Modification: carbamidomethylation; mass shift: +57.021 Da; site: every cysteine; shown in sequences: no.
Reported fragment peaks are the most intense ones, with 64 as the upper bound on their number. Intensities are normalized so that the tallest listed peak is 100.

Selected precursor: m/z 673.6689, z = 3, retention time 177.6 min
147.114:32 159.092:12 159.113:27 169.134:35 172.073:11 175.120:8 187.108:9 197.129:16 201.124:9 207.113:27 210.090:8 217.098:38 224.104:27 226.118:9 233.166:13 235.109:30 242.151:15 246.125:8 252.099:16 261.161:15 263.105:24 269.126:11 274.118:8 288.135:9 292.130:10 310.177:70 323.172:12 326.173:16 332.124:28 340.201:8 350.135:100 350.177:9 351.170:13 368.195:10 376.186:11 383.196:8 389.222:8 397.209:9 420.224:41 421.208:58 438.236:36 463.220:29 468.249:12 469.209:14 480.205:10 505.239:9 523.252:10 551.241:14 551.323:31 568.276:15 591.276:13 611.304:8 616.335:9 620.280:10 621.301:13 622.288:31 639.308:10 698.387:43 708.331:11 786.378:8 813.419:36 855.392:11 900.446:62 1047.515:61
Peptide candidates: {"NGPVEAAFSVFSDFLQYK": "secure, 99%"}
Modified residues: none | Elemental formula: C95H135N21O28 | Precursor error: +3.1 ppm | Bond coverage: 14 of 17 | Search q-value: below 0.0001 | Protein: Cathepsin B (CTSB, A0ABI7WT34) | Residues: 246-263
Identified fragments: 350.14 -> internal FSD | 310.18 -> y(2) | 900.45 -> y(7) | 1047.52 -> y(8) | 421.21 -> y(3)-NH3 | 698.39 -> y(5) | 420.22 -> y(3)-H2O | 217.10 -> internal FS-H2O | 813.42 -> y(6) | 438.24 -> y(3) | 169.13 -> internal PV-CO | 147.11 -> y(1) | 622.29 -> b(7)-NH3 | 551.32 -> y(4) | 235.11 -> internal FS | 463.22 -> internal SDFL | 332.12 -> internal FSD-H2O | 207.11 -> internal FS-CO | 159.11 -> internal SV-CO | 263.11 -> internal DF | 326.17 -> internal PVE | 197.13 -> internal PV | 252.10 -> b(3)-NH3 | 242.15 -> internal LQ | 568.28 -> b(6) | 261.16 -> internal FL | 551.24 -> b(6)-NH3 | 621.30 -> b(7)-H2O | 233.17 -> internal FL-CO | 351.17 -> b(4)-NH3 | 468.25 -> internal PVEAA | 376.19 -> internal DFL | 855.39 -> b(9)-H2O | 172.07 -> b(2) | 269.13 -> b(3) | 639.31 -> b(7) | 480.21 -> b(5)-NH3 | 292.13 -> internal QY | 368.20 -> b(4) | 350.18 -> b(4)-H2O | 397.21 -> internal PVEA | 187.11 -> internal SV | 383.20 -> internal GPVE | 389.22 -> internal FLQ | 340.20 -> a(4) | 786.38 -> b(8)

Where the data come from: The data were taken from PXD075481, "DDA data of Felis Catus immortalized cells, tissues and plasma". Sample origin: Felis catus. The sample: material: brain tissue; health: healthy. Enzyme: trypsin. Mass spectrometer: Q Exactive HF. Fragmentation method: HCD.